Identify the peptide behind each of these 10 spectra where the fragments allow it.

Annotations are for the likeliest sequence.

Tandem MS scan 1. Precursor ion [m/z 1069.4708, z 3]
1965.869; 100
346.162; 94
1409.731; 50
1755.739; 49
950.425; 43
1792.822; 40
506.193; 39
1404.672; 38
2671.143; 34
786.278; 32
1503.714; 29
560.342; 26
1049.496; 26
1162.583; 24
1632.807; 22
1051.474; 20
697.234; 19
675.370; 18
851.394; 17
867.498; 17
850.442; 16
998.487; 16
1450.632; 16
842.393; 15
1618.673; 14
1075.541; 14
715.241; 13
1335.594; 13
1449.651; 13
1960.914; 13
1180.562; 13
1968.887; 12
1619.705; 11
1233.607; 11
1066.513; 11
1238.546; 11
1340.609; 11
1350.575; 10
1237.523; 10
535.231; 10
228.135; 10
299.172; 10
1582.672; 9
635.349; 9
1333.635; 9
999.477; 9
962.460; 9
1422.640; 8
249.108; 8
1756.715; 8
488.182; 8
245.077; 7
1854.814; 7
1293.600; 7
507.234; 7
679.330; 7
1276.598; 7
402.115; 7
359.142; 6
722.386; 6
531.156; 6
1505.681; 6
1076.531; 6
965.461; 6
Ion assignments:
635.349: y5
722.386: y6 +S
850.442: y7 +Q
965.461: y8 +D
1066.513: y9 +T
1180.562: y10 +N
1340.609: y11 +C(cam)
1618.673: y13 +DY
1755.739: y14 +H
1854.814: y15 +V
1335.594: y22++
535.231: b4
1350.575: b11
1449.651: b12 +V
1049.496: y9-NH3
507.234: a4
Plausible peptides:
* YSFHGDC(cam)EQILVHDYC(cam)NTDQSPYSLR selected as M+2	fairly confident
Bond coverage: 11 of 25 | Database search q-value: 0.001 | Order taken from the database: Y1-H4, G5-L11, D14-Y15, P22-R26

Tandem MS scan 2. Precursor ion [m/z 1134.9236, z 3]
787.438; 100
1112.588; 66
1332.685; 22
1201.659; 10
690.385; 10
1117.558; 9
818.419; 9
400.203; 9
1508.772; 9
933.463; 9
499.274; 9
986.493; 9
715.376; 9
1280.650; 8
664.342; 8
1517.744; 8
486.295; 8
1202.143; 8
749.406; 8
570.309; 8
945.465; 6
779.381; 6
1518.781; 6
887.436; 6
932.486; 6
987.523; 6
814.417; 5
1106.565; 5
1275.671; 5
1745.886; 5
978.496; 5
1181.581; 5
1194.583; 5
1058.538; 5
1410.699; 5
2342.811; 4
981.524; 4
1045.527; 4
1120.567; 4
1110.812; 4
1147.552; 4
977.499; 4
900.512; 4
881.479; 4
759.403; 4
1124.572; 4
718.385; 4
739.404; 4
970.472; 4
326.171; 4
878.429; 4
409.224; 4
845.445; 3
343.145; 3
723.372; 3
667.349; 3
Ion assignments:
690.385: y6
787.438: y7 +P
900.512: y8 +I
1112.588: y10 +PD
1275.671: y11 +Y
1332.685: y12 +G
1517.744: y14 +GQ
400.203: b3 +NVW
499.274: b4 +V
570.309: b5 +A
818.419: b7 +FT
887.436: b8-H2O
986.493: b9-H2O
1058.538: b10-NH3
326.171: internal-PDI
Plausible peptides:
* NVWVAFTSVAADPSIVNLGQGYPDIPPPSYVK selected as M+1	tentative
* NVWVAFTSVAADPSIVN(deam)LGQGYPDIPPPSYVK	doubtful
Deamidation and a 13C precursor both add about 1 Da.

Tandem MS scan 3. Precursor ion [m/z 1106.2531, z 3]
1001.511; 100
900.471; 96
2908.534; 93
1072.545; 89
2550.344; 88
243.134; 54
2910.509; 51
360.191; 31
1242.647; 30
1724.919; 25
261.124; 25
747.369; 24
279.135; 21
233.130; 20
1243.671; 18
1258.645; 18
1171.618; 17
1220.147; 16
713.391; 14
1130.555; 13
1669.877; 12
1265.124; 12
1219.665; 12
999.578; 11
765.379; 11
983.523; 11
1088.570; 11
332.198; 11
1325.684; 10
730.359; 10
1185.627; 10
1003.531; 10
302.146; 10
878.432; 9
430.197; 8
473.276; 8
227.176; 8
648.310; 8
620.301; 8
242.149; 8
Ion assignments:
900.471: y8
1001.511: y9 +T
1072.545: y10 +A
1185.627: y11 +I
1242.647: y12 +G
2550.344: y23
243.134: b2 +EI
765.379: b6
648.310: b5-H2O
747.369: b6-H2O
242.149: internal-IQ
261.124: internal-YP
360.191: internal-PYV
473.276: internal-PYVI
Plausible peptides:
* EIYPYVIQELRPTLDELGIATPEELGIDK selected as M+2	fairly confident
Bond coverage: 7 of 28 | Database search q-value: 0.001 | Order taken from the database: E1-I2, Y3-V6, I7-L17, P22-K29

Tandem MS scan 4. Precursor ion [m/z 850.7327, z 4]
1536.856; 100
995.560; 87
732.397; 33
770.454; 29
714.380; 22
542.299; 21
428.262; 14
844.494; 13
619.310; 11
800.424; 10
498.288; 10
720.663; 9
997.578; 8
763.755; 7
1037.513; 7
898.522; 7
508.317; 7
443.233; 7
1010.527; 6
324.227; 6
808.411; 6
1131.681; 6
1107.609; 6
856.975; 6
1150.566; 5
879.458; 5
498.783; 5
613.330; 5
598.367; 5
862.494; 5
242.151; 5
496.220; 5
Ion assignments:
428.262: y4
598.367: y6 +AV
770.454: y8 +TA
898.522: y9 +Q
995.560: y10 +P
498.288: y10++
1536.856: y15
619.310: b6
732.397: b7 +I
714.380: b7-H2O
242.151: internal-AAV
324.227: internal-PLI
443.233: internal-PPTF
508.317: internal-PSPIL
542.299: internal-PPTFV
Plausible peptides:
* YSSAPLIPVAPSPILSVVAPPTFVPQTAAVPGVR selected as M+1	tentative

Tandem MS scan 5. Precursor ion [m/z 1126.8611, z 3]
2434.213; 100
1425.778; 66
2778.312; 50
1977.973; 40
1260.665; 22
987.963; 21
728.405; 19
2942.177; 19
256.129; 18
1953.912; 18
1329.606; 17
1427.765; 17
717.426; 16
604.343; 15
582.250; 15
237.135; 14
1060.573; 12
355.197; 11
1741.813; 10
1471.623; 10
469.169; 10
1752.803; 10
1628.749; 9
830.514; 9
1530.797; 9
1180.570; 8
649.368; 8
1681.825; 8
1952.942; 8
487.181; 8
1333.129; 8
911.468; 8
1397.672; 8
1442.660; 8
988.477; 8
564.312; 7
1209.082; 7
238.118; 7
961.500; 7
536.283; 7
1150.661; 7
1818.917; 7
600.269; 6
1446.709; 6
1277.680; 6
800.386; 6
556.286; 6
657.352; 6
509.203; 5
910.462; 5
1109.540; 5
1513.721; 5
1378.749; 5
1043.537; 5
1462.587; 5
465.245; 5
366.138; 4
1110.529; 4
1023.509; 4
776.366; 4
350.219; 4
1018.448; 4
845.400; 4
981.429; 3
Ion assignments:
604.343: y5
717.426: y6 +I
830.514: y7 +I
1277.680: y11
1378.749: y12 +T
1681.825: y15 +STD
1818.917: y16 +H
1023.509: y18++ +NI
2434.213: y21 +PQY
2778.312: y24 +DND
487.181: b4
600.269: b5 +I
1260.665: y11-NH3
1209.082: y21-NH3++
469.169: b4-H2O
582.250: b5-H2O
Plausible peptides:
* EDQNIDNDPQYNIHSTDTSSC(cam)LIITQVTR selected as M+1	fairly confident
Bond coverage: 11 of 28 | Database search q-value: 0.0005 | Order taken from the database: E1-N4, D6-D8, P9-Y11, N12-I13, S15-D17, S19-L22, T25-R29

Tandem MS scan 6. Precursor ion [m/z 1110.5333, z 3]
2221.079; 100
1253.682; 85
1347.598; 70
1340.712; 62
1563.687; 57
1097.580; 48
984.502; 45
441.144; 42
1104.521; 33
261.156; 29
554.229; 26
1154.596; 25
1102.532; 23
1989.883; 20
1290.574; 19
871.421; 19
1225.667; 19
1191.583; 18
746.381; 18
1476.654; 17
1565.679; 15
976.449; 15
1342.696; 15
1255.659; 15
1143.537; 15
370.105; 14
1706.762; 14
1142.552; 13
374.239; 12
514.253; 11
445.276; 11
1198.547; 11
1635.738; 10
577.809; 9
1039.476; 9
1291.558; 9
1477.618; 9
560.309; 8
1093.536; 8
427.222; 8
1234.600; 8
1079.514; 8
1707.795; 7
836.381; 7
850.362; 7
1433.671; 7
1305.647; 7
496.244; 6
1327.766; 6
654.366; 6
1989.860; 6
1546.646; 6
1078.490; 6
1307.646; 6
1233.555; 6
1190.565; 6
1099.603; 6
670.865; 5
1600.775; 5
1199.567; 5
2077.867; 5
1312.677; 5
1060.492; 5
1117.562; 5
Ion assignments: none
Plausible peptides: no reliable match

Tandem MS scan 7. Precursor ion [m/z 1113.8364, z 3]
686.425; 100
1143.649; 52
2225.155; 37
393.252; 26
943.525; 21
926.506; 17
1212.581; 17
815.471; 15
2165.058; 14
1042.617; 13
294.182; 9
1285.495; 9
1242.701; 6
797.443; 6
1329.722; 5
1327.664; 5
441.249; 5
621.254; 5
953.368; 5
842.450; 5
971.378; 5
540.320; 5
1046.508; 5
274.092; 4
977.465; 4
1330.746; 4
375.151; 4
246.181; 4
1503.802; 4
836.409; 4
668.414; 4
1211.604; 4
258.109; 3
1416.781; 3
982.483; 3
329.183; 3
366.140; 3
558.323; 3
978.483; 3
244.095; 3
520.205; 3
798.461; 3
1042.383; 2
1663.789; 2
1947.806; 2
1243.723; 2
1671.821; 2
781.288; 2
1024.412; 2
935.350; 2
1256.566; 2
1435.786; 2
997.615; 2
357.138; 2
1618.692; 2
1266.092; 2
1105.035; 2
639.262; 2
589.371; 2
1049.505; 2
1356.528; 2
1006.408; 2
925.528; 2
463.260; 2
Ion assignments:
246.181: y2 +VK
393.252: y3 +F
589.371: y5 +PV
686.425: y6 +P
815.471: y7 +E
943.525: y8 +Q
1143.649: y10 +TV
1242.701: y11 +V
1329.722: y12 +S
1416.781: y13 +S
1503.802: y14 +S
375.151: b4
639.262: b6 +YT
971.378: b9 +C(cam)TA
1285.495: b12 +ANE
1356.528: b13 +A
797.443: y7-H2O
925.528: y8-H2O
926.506: y8-NH3
463.260: y8-H2O++
982.483: y19-H2O++
357.138: b4-H2O
520.205: b5-H2O
621.254: b6-H2O
781.288: b7-H2O
953.368: b9-H2O
1024.412: b10-H2O
244.095: internal-NE
258.109: internal-QE
294.182: internal-PPV
329.183: internal-TVQ
441.249: internal-PPVF
540.320: internal-PPVFV
Plausible peptides:
* DTGTYTC(cam)TAANEAGSSSC(cam)SSSVTVQEPPVFVK selected as M+2	confident
Bond coverage: 16 of 31 | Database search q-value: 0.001 | Order taken from the database: D1-T4, Y5-T6, C7-A9, A10-E12, G14-C18, T23-V24, P28-V29, V31-K32

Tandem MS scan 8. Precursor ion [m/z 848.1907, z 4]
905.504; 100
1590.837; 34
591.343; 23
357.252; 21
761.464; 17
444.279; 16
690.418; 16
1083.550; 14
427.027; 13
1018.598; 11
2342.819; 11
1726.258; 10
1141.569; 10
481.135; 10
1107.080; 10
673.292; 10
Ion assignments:
357.252: y3 +PIK
444.279: y4 +S
591.343: y5 +F
690.418: y6 +V
761.464: y7 +A
905.504: y9 +GS
1018.598: y10 +L
1083.550: b9-NH3
1590.837: b14-NH3
Plausible peptides:
* QVETRPFLEAVSHLPPFFDC(cam)LGSAVFSPIK selected as M+1	tentative

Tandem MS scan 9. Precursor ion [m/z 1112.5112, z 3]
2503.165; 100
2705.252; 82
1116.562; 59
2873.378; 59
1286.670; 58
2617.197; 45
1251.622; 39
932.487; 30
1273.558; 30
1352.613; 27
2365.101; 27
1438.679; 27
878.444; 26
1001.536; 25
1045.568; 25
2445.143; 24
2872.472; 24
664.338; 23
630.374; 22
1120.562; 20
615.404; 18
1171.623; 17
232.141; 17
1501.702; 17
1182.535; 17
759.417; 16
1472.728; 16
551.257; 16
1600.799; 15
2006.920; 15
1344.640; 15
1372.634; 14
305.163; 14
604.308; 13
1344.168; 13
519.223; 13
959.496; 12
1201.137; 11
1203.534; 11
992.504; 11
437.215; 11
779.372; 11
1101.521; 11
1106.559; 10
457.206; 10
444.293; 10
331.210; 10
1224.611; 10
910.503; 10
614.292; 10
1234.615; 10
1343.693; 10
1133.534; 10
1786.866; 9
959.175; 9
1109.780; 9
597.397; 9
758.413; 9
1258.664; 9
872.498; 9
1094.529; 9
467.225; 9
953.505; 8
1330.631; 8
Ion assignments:
232.141: y2 +GR
331.210: y3 +V
444.293: y4 +I
630.374: y5 +W
759.417: y6 +E
872.498: y7 +L
1001.536: y8 +E
1116.562: y9 +D
1286.670: y11 +GI
1472.728: y13 +GE
1600.799: y15 +GA
1786.866: y17 +GE
2006.920: y19 +GY
2445.143: y23
2617.197: y25 +N(deam)G
1352.613: y26++ +S
519.223: b6
614.292: b7-H2O
Plausible peptides:
* GGAFEGISN(deam)GPFGHGYGEGAGEGIDELEWIVGR	fairly confident
Bond coverage: 17 of 32 | Order taken from the database: G1-G6, N9-G10, P11-H14, G15-Y16, G17-E18, G19-A20, G21-E22, G23-I24, G32-R33

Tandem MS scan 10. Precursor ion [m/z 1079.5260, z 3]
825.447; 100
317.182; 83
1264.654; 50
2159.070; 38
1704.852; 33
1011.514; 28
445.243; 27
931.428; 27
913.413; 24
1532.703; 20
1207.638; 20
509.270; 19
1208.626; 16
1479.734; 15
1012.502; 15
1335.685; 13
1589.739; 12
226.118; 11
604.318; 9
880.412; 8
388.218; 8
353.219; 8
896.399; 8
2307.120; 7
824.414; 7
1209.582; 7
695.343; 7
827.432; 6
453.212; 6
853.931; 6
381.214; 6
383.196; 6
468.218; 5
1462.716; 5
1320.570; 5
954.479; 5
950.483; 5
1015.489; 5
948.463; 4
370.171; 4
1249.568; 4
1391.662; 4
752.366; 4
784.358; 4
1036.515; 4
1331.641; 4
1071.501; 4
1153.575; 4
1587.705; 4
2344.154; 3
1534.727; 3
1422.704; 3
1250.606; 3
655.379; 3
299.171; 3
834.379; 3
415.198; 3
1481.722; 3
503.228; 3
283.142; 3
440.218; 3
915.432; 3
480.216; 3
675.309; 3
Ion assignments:
317.182: y3 +P(ox)GK
388.218: y4 +A
445.243: y5 +G
655.379: y7 +PI
825.447: y9 +P(ox)G
954.479: y10 +E
1011.514: y11 +G
1207.638: y13 +PV
604.318: y13++
1264.654: y14 +G
1335.685: y15 +A
1422.704: y16 +S
1479.734: y17 +G
824.414: y19++ +PA
1704.852: y20 +G
1153.575: y27++
415.198: b5
784.358: b10
931.428: b11 +F
1532.703: b18
1589.739: b19 +G
299.171: y3-H2O
1462.716: y17-NH3
950.483: y23-H2O++
468.218: b6-H2O
913.413: b11-H2O
226.118: internal-AGP
283.142: internal-GPAG
381.214: internal-P(ox)GPI
383.196: internal-PVGE
503.228: internal-P(ox)GFAGG
509.270: internal-P(ox)GPIGA
Plausible peptides:
* GTQGAAGPSGFP(ox)GFAGGVGPAGSAGPVGEP(ox)GPIGAP(ox)GK	doubtful

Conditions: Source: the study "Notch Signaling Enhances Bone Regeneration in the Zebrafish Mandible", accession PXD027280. Taxonomy: Danio rerio. The proteins had been digested by trypsin. Mass spectrometer: Q Exactive HF. Peaks come from MaxQuant's processed lists, in which most multiply charged fragments are given as 1+.